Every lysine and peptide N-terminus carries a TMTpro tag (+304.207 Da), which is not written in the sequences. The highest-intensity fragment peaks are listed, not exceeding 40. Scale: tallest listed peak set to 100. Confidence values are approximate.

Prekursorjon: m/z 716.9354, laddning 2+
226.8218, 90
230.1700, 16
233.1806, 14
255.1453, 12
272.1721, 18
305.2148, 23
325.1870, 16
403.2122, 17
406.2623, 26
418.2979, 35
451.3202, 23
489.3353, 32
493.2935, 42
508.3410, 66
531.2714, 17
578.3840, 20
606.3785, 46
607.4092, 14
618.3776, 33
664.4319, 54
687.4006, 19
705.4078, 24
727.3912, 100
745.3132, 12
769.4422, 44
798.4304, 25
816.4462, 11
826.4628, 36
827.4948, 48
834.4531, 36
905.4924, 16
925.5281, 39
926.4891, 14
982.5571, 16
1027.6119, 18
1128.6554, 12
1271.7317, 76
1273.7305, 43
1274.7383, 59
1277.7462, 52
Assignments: y1+ at 451.32 | y2+ at 508.34 | y3+ at 607.41 | y4+ at 664.43 | y5+ at 827.49 | y7+ at 1027.61 | b1+ at 406.26 | b2+ at 493.29 | b3+ at 606.38 | b4+ at 769.44 | b5+ at 826.46 | b6+ at 925.53 | b7+ at 982.56 | a3+ at 578.38 | tag ion at 305.21
ID: TSIYGVGK
Reliability: secure
Modifications: only the fixed ones
Explained intensity: 39%
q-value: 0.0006
Observed mass: 1431.856 Da

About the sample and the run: The peptides result from digestion with trypsin. Source instrument: Orbitrap Fusion Lumos.